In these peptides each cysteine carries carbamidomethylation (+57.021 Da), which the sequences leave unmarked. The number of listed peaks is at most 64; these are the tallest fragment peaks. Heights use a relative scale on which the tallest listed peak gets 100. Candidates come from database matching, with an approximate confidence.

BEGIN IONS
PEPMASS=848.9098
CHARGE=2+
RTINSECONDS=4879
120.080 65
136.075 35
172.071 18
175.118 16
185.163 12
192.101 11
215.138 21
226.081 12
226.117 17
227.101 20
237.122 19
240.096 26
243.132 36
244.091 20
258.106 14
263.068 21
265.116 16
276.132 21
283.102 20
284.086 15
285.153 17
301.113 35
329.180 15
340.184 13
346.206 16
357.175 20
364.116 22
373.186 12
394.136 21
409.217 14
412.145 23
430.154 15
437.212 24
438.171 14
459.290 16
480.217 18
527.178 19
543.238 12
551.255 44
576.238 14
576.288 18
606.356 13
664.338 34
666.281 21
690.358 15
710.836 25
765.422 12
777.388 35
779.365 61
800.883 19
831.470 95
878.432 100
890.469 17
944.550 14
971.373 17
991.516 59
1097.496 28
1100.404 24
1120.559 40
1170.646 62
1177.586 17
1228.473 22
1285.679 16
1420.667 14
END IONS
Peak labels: 346.206 -> y_3, 459.290 -> y_4, 606.356 -> y_5, 831.470 -> y_7, 944.550 -> y_8, 1170.646 -> y_10, 1285.679 -> y_11, 265.116 -> b_2, 527.178 -> b_4, 329.180 -> y_3-NH3, 394.136 -> b_3-H2O, 237.122 -> a_2, 340.184 -> internal-PEL, 364.116 -> internal-TM(+15.99)D, 373.186 -> internal-PQF, 120.080 -> immonium F, 136.075 -> immonium Y
Possible peptides:
1) YTM(+15.99)DPELPQFIQAK	0.99
Mods: oxidation on M3; Theoretical neutral mass: 1695.8178 Da; Mass error: -7.5 ppm; Share of listed intensity explained: 29%; Cleavages seen: 8 of 13; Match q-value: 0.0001; Neutral mass: 1695.805 Da; Residues the ladder does not order: Y1-T2, P5-E6, P8-Q9, Q12-K14

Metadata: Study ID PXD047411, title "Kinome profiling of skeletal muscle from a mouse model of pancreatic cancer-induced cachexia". Taxon: Mus musculus. Recorded for this sample: strain: C57BL/6J; material: quadriceps muscle; extract: multiplexed kinase inhibitor bead enrichment. The protease used was trypsin. How were the spectra acquired? On Q Exactive HF, using HCD.